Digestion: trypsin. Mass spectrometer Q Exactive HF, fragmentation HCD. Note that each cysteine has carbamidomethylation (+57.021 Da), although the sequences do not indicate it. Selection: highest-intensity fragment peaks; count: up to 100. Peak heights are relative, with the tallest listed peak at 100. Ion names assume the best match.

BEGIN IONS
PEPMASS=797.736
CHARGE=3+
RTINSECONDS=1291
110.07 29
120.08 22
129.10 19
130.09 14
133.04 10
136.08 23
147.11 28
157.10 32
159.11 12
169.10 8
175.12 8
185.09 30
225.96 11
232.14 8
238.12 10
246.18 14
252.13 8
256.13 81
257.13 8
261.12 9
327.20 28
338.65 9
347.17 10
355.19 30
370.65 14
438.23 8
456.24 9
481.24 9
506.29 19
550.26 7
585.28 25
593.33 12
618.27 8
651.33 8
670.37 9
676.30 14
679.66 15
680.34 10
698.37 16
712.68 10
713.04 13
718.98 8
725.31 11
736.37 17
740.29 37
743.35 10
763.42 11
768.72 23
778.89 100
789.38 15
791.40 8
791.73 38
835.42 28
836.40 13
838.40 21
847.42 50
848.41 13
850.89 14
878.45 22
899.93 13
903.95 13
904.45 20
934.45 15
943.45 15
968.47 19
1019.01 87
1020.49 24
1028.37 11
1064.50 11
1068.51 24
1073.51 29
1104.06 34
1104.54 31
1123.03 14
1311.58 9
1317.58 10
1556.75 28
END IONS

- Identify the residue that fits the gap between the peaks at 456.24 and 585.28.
  Peak-to-peak difference 129.04; matches glutamate (E), residue mass 129.04.

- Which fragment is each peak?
  147.11 → y1+
246.18 → y2+
506.29 → y4+
593.33 → y5+
878.45 → y8+
1556.75 → y16+
778.89 → y16++
847.42 → y17++
903.95 → y18++
968.47 → y19++
1019.01 → y20++
1068.51 → y21++
1104.06 → y22++
736.37 → y22+++
768.72 → y23+++
185.09 → b2+
256.13 → b3+
355.19 → b4+
456.24 → b5+
585.28 → b6+
698.37 → b7+
835.42 → b8+
899.93 → b19++
943.45 → b20++
1073.51 → b22++
1123.03 → b23++
129.10 → y1-H2O+
130.09 → y1-NH3+
838.40 → y17-H2O++
238.12 → b3-H2O+
438.23 → b5-H2O+
651.33 → b14-H2O++
934.45 → b20-H2O++
1064.50 → b22-H2O++
157.10 → a2+
327.20 → a4+
791.73 → parent-H2O+++
169.10 → int PA
261.12 → int PY
481.24 → int TELH
110.07 → immonium H
136.08 → immonium Y
904.45 → y18++ isotope

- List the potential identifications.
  {"SPAVTELHPAASTGGHGEVSPYVK": "very strong, 99%"}